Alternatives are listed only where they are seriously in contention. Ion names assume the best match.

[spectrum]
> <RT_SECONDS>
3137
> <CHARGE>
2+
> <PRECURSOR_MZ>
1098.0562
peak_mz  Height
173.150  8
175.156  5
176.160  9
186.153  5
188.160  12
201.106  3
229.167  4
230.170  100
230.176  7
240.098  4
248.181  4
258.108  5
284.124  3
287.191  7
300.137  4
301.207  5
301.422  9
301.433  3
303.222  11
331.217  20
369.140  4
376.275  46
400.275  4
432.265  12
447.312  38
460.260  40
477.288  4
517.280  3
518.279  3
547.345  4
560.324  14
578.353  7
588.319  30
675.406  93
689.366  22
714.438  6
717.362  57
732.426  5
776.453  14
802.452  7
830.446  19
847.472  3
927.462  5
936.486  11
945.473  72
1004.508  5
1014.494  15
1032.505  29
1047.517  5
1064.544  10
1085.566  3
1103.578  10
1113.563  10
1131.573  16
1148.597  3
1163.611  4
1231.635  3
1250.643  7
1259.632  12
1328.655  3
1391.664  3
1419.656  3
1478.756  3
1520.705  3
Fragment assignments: {"intact tag": 230.17, "int. EQ-H2O": 240.10, "int. EQ": 258.11, "int. PMA": 300.14, "a1": 303.22, "b1": 331.22, "y1": 376.28, "a2": 432.27, "y2": 447.31, "b2": 460.26, "a3": 560.32, "y3": 578.35, "b3": 588.32, "y4": 675.41, "a4": 689.37, "b4": 717.36, "y5": 776.45, "a5": 802.45, "b5": 830.45, "b6-H2O": 927.46, "y6": 936.49, "b6": 945.47, "a7": 1004.51, "b7-H2O": 1014.49, "b7": 1032.51, "y7-NH3": 1047.52, "y7": 1064.54, "a8": 1103.58, "b8-H2O": 1113.56, "b8": 1131.57, "y8": 1163.61, "a9": 1231.64, "y9": 1250.64, "b9": 1259.63, "a10": 1391.66, "b10": 1419.66, "y11": 1478.76, "b11": 1520.71}
Interpretation: (+229.16)-TEQELDSVQC(+57.02)TPMAK(+229.16)
ID confidence: almost certain, 99%
Formula: C86[13C]8H157N21[15N]2O32S2; Calculated mass: 2194.1016 Da; Precursor mass error: -1.7 ppm; Cleavages seen: 14 of 14; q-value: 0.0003; From protein: Nucleus accumbens-associated protein 1 (Nacc1, Q7TSZ8); Measured neutral mass: 2194.098 Da; Residues the ladder does not order: none

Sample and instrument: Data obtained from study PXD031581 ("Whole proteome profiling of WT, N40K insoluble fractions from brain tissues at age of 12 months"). Organism(s): Mus musculus. Proteolytic enzyme: trypsin. Recorded with HCD fragmentation (instrument: Q Exactive HF).